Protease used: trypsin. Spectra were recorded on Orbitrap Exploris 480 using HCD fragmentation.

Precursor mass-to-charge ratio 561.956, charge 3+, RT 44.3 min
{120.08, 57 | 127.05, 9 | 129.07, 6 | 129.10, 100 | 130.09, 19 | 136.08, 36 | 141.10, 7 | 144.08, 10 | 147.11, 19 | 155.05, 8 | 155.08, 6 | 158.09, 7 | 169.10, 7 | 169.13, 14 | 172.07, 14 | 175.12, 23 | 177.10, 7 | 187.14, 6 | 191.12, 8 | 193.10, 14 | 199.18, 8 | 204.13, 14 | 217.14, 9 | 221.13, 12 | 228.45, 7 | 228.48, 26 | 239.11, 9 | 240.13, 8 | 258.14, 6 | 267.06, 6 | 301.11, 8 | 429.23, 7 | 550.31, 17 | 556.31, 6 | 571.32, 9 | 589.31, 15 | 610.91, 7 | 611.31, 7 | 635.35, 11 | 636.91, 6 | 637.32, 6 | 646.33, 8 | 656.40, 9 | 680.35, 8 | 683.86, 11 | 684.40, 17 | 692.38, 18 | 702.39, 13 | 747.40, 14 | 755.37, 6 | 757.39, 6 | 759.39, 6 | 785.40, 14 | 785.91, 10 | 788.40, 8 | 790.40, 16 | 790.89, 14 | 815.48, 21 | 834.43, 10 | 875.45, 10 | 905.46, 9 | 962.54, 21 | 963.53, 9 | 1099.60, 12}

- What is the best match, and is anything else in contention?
  1) NGENGIHFLLNRDGK [secure]

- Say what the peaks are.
  120.08 [Imm-F], 129.10 [y1-H2O], 130.09 [y1-NH3], 144.08 [a2], 147.11 [y1], 155.05 [b2-NH3], 172.07 [b2], 204.13 [y2], 301.11 [b3], 550.31 [y9++], 589.31 [y5], 635.35 [y11++], 683.86 [y12-NH3++], 692.38 [y12++], 702.39 [y6], 785.40 [y14++], 815.48 [y7], 962.54 [y8], 1099.60 [y9]

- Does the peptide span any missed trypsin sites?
  The sequence shows 1: after R12.

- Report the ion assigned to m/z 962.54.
  m/z 962.54 is y8: the last 8 residues (FLLNRDGK), charge 1+.